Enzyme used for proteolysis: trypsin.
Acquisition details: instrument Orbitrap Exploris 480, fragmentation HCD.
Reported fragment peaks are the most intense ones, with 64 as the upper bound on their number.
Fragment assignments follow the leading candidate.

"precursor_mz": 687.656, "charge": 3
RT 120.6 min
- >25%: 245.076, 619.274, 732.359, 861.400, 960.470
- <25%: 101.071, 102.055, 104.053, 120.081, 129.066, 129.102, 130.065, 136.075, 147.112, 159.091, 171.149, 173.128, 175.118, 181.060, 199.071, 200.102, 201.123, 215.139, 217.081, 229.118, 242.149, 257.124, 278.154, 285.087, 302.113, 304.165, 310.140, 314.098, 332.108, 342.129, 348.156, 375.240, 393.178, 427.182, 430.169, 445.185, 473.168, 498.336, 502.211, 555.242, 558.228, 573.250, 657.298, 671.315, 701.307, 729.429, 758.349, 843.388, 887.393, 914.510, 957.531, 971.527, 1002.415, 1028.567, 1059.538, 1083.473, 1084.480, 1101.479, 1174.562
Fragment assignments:
immonium Q	101.071
immonium E	102.055
immonium M	104.053
internal GA	129.066
y1-H2O	129.102
y1	147.112
immonium W	159.091
internal SL-CO	173.128
internal AQ	200.102
internal SL	201.123
a2	217.081
internal VE	229.118
internal LGA	242.149
b2	245.076
internal GAQ	257.124
y2	278.154
internal WD	302.113
y5^2+	310.140
b3-H2O	314.098
b3	332.108
internal PED	342.129
y3	393.178
b4-H2O	427.182
internal QWD	430.169
b4	445.185
internal PEDM	473.168
b5	502.211
b6-H2O	555.242
b6	573.250
y5	619.274
b7	701.307
y6	732.359
y7-H2O	843.388
y7	861.400
b8	887.393
y8	960.470
b9	1002.415
y9	1059.538
b10-H2O	1083.473
b10-H2O 13C	1084.480
b10	1101.479
y10	1174.562
Possible identities:
1) DESLGAQWDVVEIPEDMK: 0.99
Theoretical neutral mass: 2059.9408 Da | Matched intensity: 82% | Cleavages seen: 15 of 17 | Residues the ladder does not order: D1-E2, P14-E15